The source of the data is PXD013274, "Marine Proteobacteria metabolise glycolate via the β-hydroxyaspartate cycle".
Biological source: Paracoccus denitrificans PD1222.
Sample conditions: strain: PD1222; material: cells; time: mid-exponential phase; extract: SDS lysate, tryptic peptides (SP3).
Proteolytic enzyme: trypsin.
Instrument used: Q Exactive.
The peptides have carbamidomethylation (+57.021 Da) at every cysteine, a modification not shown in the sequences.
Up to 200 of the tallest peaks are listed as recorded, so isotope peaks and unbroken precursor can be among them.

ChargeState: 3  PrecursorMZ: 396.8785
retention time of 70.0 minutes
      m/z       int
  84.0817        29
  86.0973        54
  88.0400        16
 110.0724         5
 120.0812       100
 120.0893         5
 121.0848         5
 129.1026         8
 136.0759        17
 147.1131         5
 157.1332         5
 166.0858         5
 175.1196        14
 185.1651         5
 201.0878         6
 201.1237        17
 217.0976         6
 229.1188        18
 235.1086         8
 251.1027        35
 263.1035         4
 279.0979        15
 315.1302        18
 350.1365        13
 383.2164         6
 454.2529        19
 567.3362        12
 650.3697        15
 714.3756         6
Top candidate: FDLVM(+15.99)LAAHR
P(correct): 99%
Other possibilities: nothing close
Modifications: oxidation on M5
Formula: C53H85N15O14S
Cleavages seen: 6 of 9
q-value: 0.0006
Taxon: Paracoccus denitrificans
Neutral mass: 1187.614 Da
Matched peaks: 120.0812 (imm F); 86.0973 (imm L/I); 454.2529 (y4); 229.1188 (internal-DL); 201.1237 (internal-DL-CO); 88.0400 (imm D); 175.1196 (y1); 567.3362 (y5); 235.1086 (a2); 383.2164 (y3); 714.3756 (y6); 110.0724 (imm H); 121.0848 (imm F isotope); 263.1035 (b2)